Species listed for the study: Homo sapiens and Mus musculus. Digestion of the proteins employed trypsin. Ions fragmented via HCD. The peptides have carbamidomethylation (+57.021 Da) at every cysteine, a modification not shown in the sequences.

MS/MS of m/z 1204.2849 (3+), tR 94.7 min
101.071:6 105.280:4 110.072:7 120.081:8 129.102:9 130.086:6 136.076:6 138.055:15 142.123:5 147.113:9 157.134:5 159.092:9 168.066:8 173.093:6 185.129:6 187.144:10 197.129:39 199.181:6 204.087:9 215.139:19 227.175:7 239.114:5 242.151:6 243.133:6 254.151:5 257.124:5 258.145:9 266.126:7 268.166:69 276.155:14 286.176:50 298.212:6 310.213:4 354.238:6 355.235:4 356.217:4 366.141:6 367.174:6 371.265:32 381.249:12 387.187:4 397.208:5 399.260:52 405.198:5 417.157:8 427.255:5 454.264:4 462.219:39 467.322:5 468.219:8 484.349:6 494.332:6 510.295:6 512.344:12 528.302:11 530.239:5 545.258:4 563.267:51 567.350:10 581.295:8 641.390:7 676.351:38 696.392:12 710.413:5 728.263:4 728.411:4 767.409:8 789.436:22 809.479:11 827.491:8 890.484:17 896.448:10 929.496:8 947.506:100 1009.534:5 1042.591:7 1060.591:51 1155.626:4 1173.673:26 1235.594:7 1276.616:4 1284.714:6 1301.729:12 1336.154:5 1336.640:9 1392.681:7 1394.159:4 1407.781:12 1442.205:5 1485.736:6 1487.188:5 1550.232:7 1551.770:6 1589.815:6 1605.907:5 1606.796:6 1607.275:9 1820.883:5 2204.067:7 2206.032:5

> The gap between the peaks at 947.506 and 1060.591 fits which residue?
Observed 113.085, residue mass 113.084, matched to leucine or isoleucine (L/I).

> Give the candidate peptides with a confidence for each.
{"LTALIESVLTTHQPTWDDCQQLLGTLLTGEEK": "99%"}

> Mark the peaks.
147.11 y1
276.16 y2
405.20 y3
462.22 y4
563.27 y5
676.35 y6
789.44 y7
890.48 y8
947.51 y9
1060.59 y10
1173.67 y11
1301.73 y12
1589.82 y14
2204.07 y19
1392.68 y24++
1442.21 y25++
1485.74 y26++
1606.80 y28++
215.14 b2
286.18 b3
399.26 b4
512.34 b5
641.39 b6
827.49 b8
1407.78 b13
129.10 y1-H2O
130.09 y1-NH3
258.15 y2-H2O
387.19 y3-H2O
545.26 y5-H2O
929.50 y9-H2O
1284.71 y12-NH3
1276.62 y22-H2O++
197.13 b2-H2O
268.17 b3-H2O
381.25 b4-H2O
494.33 b5-H2O
710.41 b7-H2O
809.48 b8-H2O
187.14 a2
371.27 a4
484.35 a5
157.13 int AL-CO
173.09 int TA
185.13 int AL
199.18 int LI-CO
227.18 int LI
239.11 int TH
242.15 int QL
243.13 int IE
257.12 int QQ
266.13 int HQ
298.21 int ALI
355.24 int QLL
356.22 int LIE
367.17 int THQ
417.16 int CQQ
427.26 int ALIE
468.22 int TTHQ
530.24 int CQQL
101.07 imm. Q
110.07 imm. H
159.09 imm. W

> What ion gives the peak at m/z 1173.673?
m/z 1173.673: y11, the last 11 residues (LLGTLLTGEEK), charge 1+.

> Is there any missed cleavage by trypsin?
No missed sites.

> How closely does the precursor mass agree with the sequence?
theoretical_mz=1204.2818; error=+2.6 ppm.

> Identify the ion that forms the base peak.
mz=947.506; ion=y9; description=the last 9 residues (GTLLTGEEK), charge 1+